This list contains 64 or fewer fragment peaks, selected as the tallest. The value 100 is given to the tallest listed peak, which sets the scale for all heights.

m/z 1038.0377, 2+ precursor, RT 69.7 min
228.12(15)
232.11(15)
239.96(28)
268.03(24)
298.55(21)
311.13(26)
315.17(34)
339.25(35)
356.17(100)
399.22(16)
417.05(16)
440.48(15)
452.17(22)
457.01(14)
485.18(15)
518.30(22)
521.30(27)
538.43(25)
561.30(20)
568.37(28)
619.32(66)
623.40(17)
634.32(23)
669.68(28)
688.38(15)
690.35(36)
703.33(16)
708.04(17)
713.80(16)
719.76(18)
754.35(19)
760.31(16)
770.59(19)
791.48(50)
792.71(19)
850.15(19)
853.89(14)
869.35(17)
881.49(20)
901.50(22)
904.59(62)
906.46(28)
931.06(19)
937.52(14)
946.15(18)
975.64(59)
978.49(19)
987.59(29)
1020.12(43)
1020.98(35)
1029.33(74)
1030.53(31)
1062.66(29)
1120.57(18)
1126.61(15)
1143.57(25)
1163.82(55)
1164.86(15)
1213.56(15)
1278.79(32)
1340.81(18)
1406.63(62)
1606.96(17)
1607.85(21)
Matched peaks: b3 at 356.17, prec-H2O(2+) at 1029.33, y5 at 619.32, y13 at 1406.63, y8 at 904.59, y9 at 975.64, y11 at 1163.82, y7 at 791.48, y6 at 690.35, b3-NH3 at 339.25, y12 at 1278.79, y10 at 1062.66, b6 at 669.68, b5-H2O at 538.43, y4 at 518.30, b4-NH3 at 452.17, y15 at 1606.96, y3-H2O at 399.22, y11 isotope at 1164.86
Plausible peptides:
1. QNLLSLQDTSALTATTQNR (prob. 0.99)
Modified residues: none | Elemental formula: C85H147N27O33 | Monoisotopic mass: 2074.0655 Da | Precursor mass error: -2.2 ppm | Intensity explained: 46% | Order taken from the database: Q1-L3, S5-L6, T16-R19

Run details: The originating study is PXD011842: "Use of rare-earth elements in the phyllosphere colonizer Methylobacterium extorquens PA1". Sample species: Methylorubrum extorquens PA1. Conditions of this sample: strain: PA1; material: bacterial cells. Digestion enzyme: trypsin. Instrument = Orbitrap Fusion; fragmentation = HCD. Fragments were measured at unit resolution, so match them within 0.5 m/z.